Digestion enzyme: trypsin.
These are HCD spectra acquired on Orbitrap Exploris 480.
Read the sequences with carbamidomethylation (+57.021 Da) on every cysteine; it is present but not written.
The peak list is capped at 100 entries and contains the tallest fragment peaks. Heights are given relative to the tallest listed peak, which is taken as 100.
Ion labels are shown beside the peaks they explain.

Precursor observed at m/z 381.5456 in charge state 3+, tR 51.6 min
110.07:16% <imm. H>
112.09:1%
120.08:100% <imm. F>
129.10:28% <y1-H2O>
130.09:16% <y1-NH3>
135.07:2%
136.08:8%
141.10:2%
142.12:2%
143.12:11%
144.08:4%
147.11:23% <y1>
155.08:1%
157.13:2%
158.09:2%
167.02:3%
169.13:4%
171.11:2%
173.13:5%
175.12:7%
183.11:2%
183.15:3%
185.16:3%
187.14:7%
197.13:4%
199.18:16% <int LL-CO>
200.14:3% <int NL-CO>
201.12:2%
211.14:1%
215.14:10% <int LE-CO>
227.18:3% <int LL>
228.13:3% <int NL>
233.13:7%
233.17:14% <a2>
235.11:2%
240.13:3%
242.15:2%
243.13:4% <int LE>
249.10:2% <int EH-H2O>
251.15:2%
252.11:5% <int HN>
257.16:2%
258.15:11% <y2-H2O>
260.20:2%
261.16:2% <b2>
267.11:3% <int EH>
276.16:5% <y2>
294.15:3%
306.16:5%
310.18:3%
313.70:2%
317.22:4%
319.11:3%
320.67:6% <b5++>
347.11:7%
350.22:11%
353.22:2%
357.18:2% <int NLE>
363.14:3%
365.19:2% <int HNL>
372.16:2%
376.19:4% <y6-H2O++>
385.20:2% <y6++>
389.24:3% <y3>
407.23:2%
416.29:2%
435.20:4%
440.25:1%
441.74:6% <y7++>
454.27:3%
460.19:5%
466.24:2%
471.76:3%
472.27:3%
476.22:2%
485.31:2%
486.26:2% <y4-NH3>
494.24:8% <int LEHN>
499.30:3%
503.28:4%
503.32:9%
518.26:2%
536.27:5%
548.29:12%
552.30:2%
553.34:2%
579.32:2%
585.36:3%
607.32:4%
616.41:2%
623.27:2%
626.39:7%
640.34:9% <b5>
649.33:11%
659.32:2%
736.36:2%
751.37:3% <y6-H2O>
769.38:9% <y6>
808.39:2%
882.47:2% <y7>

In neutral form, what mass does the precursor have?
A neutral mass of 1141.615 Da follows from (m/z − 1.00728) × 3.

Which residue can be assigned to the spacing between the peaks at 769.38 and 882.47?
Here the gap is 113.09, a match for leucine or isoleucine (L/I) with its residue mass of 113.08.

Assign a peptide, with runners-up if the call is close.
{"FLLEHNLEK": "99%"}

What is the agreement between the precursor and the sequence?
Calculated m/z: 381.5450; error: +1.6 ppm.